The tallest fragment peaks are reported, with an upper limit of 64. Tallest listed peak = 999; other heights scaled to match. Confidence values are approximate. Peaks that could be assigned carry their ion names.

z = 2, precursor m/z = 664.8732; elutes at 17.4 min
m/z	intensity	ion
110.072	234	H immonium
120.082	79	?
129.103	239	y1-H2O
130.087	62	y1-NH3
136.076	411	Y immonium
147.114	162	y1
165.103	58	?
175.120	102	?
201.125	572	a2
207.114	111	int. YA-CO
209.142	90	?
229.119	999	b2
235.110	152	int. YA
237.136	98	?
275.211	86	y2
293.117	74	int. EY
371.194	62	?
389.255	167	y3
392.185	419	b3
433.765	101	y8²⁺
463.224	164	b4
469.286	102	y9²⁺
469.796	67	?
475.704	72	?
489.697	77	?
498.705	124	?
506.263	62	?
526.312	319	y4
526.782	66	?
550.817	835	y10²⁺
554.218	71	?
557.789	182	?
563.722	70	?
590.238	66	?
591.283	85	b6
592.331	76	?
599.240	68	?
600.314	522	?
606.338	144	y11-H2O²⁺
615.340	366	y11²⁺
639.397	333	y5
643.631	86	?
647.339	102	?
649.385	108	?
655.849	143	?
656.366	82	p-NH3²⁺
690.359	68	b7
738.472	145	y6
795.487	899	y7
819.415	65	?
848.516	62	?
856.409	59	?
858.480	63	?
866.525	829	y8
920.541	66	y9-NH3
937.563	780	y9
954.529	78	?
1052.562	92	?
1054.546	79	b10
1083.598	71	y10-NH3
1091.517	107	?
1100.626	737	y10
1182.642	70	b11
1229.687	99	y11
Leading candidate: VEYAAGVLHNKK - confident
Modifications: none
Formula: C60H97N17O17
Monoisotopic mass: 1327.7248 Da
Precursor mass error: +5.3 ppm
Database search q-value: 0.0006
Peptide ends: one end was not made by the enzyme
Order taken from the database: none

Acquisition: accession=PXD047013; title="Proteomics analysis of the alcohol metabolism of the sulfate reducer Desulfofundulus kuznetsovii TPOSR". The sample was prepared from Desulfofundulus sp. TPOSR. Digestion enzyme: trypsin. Spectra were recorded on Orbitrap Exploris 480 using HCD fragmentation.